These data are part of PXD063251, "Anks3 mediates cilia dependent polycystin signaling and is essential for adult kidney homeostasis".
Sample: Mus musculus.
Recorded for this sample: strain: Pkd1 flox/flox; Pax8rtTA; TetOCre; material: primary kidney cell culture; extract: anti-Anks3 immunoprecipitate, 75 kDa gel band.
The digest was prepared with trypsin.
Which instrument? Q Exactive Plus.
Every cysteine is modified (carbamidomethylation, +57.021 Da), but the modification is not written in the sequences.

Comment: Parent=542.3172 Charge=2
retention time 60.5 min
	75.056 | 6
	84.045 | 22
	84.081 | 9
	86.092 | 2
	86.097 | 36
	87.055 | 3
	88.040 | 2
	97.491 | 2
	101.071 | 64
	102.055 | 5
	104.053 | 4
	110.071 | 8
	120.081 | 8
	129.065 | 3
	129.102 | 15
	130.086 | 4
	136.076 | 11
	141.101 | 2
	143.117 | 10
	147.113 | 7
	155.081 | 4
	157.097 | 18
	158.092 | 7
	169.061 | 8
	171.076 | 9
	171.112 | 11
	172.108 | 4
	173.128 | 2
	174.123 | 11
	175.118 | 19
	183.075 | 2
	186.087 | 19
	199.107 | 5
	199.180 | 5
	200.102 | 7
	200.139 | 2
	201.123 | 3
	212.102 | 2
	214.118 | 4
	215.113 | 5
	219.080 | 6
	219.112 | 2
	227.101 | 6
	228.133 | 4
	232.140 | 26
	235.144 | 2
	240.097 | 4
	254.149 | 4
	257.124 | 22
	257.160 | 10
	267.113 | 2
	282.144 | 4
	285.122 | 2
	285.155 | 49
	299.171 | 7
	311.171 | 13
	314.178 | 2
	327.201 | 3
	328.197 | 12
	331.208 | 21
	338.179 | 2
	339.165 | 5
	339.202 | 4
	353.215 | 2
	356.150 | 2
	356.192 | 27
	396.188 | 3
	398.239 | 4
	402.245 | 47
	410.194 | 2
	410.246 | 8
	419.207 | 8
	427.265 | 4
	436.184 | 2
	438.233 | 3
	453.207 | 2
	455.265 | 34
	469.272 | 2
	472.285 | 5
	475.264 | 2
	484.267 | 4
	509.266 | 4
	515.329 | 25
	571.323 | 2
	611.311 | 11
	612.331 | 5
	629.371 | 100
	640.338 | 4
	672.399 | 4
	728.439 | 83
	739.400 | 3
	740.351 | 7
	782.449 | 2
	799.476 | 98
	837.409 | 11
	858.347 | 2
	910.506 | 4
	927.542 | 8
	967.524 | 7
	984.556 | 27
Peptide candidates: {"VGQAVNLAVGR": 0.99}
Elemental formula: C46H82N16O14
Precursor mass error: +0.2 ppm
Share of listed intensity explained: 77%
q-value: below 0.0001
Protein match: Alpha-catulin (Ctnnal1, O88327)
Position in protein: 70-80
Organism: Mus musculus
Measured neutral mass: 1082.620 Da
Matched peaks: 175.118 is y1; 232.140 is y2; 331.208 is y3; 402.245 is y4; 515.329 is y5; 629.371 is y6; 728.439 is y7; 799.476 is y8; 927.542 is y9; 984.556 is y10; 157.097 is b2; 285.155 is b3; 356.192 is b4; 455.265 is b5; 158.092 is y1-NH3; 215.113 is y2-NH3; 314.178 is y3-NH3; 782.449 is y8-NH3; 910.506 is y9-NH3; 967.524 is y10-NH3; 484.267 is y10-NH3++; 338.179 is b4-H2O; 339.165 is b4-NH3; 438.233 is b5-NH3; 129.102 is a2; 257.160 is a3; 328.197 is a4; 427.265 is a5; 143.117 is AV-CO internal; 171.112 is AV internal; 172.108 is QA-CO internal; 186.087 is GQ internal; 200.102 is QA internal; 200.139 is NL-CO internal; 214.118 is VN internal; 228.133 is NL internal; 257.124 is GQA internal; 299.171 is QAV internal; 327.201 is VNL internal; 398.239 is AVNL internal; 84.045 is Q-NH3 immonium; 86.097 is L/I immonium; 87.055 is N immonium; 101.071 is Q immonium